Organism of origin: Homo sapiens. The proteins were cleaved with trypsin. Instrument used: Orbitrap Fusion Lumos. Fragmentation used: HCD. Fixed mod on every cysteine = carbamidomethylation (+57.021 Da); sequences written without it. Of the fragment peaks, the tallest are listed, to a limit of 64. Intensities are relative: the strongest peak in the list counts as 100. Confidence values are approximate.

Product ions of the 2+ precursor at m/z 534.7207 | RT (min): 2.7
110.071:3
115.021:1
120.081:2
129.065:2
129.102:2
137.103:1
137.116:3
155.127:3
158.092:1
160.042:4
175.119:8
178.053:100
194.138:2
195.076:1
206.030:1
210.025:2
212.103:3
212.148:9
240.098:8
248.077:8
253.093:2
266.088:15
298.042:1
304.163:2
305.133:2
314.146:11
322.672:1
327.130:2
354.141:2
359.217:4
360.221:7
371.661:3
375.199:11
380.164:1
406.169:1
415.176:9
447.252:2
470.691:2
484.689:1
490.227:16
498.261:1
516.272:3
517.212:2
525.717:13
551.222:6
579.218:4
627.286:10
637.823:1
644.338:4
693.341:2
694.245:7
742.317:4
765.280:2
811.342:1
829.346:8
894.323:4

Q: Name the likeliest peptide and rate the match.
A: [Gln->pyro-Glu]-QQSDHDAER, probability 99%

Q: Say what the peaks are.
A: 110.07 H immonium; 158.09 y1-17; 175.12 y1; 212.10 a2; 240.10 b2; 304.16 y2; 314.15 y5^2; 327.13 b3; 371.66 y6^2; 375.20 y3; 406.17 y7-18^2; 415.18 y7^2; 470.69 y8-17^2; 490.23 y4; 525.72 precursor-18^2; 551.22 a5; 579.22 b5; 627.29 y5; 694.25 b6; 742.32 y6; 765.28 b7; 811.34 y7-18; 829.35 y7; 894.32 b8

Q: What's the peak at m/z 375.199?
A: The peak at m/z 375.199 comes from y3, that is, the last 3 residues (AER), charge 1+.

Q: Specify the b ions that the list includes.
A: b2, b3, b5, b6, b7 and b8.

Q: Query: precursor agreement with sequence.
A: The calculated m/z comes out at 534.7207, for an error of 0.0 ppm.